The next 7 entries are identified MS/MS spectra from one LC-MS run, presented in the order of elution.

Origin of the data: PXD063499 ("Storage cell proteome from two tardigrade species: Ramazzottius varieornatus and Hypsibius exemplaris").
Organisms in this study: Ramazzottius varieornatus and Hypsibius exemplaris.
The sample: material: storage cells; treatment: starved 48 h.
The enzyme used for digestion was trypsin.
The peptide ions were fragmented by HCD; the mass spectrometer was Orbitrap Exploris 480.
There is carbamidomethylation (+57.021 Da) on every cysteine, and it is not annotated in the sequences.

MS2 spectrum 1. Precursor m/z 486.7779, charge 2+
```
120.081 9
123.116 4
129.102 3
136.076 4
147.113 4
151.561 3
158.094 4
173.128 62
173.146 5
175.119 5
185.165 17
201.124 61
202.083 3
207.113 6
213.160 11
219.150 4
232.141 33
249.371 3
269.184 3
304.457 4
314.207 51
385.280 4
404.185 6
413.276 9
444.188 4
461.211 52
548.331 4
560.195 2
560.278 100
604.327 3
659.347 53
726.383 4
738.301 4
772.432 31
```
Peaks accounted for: 175.119 [y1], 232.141 [y2], 404.185 [y4], 461.211 [y5], 560.278 [y6], 659.347 [y7], 772.432 [y8], 201.124 [b2], 314.207 [b3], 413.276 [b4], 158.094 [y1-NH3], 444.188 [y5-NH3], 173.128 [a2], 385.280 [a4], 185.165 [internal-LV-CO], 213.160 [internal-LV]
Likeliest peptide: SLLVVGGDGR
Estimated confidence: confident

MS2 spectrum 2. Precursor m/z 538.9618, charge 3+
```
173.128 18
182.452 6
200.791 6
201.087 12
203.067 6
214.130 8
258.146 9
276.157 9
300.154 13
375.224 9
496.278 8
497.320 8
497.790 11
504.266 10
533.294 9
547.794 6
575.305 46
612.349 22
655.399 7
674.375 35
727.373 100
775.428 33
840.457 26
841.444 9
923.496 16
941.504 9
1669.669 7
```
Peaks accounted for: 276.157 [y2], 375.224 [y3], 504.266 [y4], 575.305 [y5], 674.375 [y6], 775.428 [y7], 214.130 [b2], 497.320 [b5], 612.349 [b6], 727.373 [b7], 840.457 [b8], 941.504 [b9], 258.146 [y2-H2O], 923.496 [b9-H2O], 547.794 [b11-NH3++], 533.294 [p-NH3+++], 201.087 [internal-AE], 300.154 [internal-VAE]
Likeliest peptide: GRLVADDLTVAEVEK
Estimated confidence: confident

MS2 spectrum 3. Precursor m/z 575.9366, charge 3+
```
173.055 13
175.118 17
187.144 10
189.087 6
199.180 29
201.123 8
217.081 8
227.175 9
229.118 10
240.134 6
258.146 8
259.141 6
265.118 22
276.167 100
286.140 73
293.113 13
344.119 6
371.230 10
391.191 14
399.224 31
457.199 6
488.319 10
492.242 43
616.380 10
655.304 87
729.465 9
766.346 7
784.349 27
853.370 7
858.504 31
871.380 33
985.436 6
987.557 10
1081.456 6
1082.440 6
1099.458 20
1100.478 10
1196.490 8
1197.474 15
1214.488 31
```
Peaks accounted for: 175.118 [y1], 276.167 [y2], 391.191 [y3], 492.242 [y4], 655.304 [y5], 784.349 [y6], 871.380 [y7], 1099.458 [y10], 1214.488 [y11], 173.055 [b2], 286.140 [b3], 399.224 [b4], 259.141 [y2-NH3], 766.346 [y6-H2O], 853.370 [y7-H2O], 1081.456 [y10-H2O], 1082.440 [y10-NH3], 1196.490 [y11-H2O], 1197.474 [y11-NH3], 258.146 [a3], 371.230 [a4], 189.087 [internal-SE-CO], 199.180 [internal-II-CO], 201.123 [internal-DI-CO], 217.081 [internal-SE], 227.175 [internal-II], 229.118 [internal-DI], 265.118 [internal-YT], 293.113 [internal-EY], 344.119 [internal-DGGN]
Likeliest peptide: GDIIIDGGNSEYTDTR
Estimated confidence: confident

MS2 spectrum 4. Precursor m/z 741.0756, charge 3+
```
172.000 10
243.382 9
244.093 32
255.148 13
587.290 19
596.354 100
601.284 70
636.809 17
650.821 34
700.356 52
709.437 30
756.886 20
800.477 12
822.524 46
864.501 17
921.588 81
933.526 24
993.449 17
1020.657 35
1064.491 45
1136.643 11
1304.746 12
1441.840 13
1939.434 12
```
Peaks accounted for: 596.354 [y6], 709.437 [y7], 822.524 [y8], 921.588 [y9], 1020.657 [y10], 864.501 [y17++], 244.093 [b2], 993.449 [b9], 1064.491 [b10], 601.284 [b11++], 650.821 [b12++], 700.356 [b13++], 756.886 [b14++], 255.148 [y2-NH3]
Likeliest peptide: DQLHEALEGAHVVIIPAGVPR
Estimated confidence: probable

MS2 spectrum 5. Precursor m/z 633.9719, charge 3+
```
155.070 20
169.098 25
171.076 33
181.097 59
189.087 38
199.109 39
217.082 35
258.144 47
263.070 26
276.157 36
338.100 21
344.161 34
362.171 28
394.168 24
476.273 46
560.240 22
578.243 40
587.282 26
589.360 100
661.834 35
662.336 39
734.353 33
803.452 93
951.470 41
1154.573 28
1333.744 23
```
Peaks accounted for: 276.157 [y2], 476.273 [y4], 589.360 [y5], 803.452 [y7], 1154.573 [y10], 661.834 [y12++], 217.082 [b2], 578.243 [b5], 258.144 [y2-H2O], 734.353 [y13-H2O++], 560.240 [b5-H2O], 189.087 [a2], 169.098 [internal-PA], 181.097 [internal-PT-H2O], 199.109 [internal-PT], 263.070 [internal-M[+15.9949]D], 344.161 [internal-PTY-H2O], 362.171 [internal-PTY], 587.282 [internal-PTYPAG], 662.336 [y12++ isotope]
Likeliest peptide: TDPTYPAGFM[+15.9949]DVISIEK
Estimated confidence: probable

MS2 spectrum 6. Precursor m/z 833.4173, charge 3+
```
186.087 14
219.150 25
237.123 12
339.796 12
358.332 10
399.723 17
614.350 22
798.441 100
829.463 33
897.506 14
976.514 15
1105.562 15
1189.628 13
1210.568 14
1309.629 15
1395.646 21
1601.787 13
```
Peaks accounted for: 614.350 [y5], 798.441 [y7], 399.723 [y7++], 897.506 [y8], 1189.628 [y10], 829.463 [b7], 976.514 [b8], 1105.562 [b9], 1309.629 [b11]
Likeliest peptide: RELLM[+15.9949]GIFEM[+15.9949]GYEVPSPIQEK
Estimated confidence: probable

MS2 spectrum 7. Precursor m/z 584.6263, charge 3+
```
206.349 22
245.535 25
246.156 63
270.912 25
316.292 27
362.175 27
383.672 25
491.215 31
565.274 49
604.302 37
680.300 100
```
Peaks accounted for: 246.156 [y2], 565.274 [y5], 680.300 [y6], 362.175 [b3], 491.215 [b4], 604.302 [b5]
Likeliest peptide: TM[+15.9949]LELINQLDGFDAR
Estimated confidence: probable